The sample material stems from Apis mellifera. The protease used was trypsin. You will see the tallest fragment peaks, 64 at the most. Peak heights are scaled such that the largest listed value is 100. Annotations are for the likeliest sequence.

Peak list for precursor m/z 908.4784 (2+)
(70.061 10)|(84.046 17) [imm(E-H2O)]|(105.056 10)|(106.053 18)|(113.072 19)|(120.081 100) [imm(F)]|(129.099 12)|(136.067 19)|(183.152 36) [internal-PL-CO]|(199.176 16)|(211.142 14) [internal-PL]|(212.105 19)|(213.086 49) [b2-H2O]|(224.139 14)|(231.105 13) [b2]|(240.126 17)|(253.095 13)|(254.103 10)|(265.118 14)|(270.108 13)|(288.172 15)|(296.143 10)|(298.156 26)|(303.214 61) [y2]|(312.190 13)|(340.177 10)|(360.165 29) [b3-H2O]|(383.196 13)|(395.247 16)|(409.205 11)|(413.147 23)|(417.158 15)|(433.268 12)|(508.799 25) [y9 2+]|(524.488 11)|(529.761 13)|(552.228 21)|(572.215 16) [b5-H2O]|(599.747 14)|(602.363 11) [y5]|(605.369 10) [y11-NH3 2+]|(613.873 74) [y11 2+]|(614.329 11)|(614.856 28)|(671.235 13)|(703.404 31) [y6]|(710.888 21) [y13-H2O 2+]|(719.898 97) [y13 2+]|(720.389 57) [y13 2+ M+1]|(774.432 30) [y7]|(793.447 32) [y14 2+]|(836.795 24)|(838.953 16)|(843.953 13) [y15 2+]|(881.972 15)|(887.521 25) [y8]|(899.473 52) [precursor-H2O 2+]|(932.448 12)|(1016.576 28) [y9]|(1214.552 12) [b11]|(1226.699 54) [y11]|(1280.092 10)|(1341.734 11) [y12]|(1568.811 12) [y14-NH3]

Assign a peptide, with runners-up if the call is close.
ETFPDPLELATGLEKR
Confidence: 99%
Runners-up: -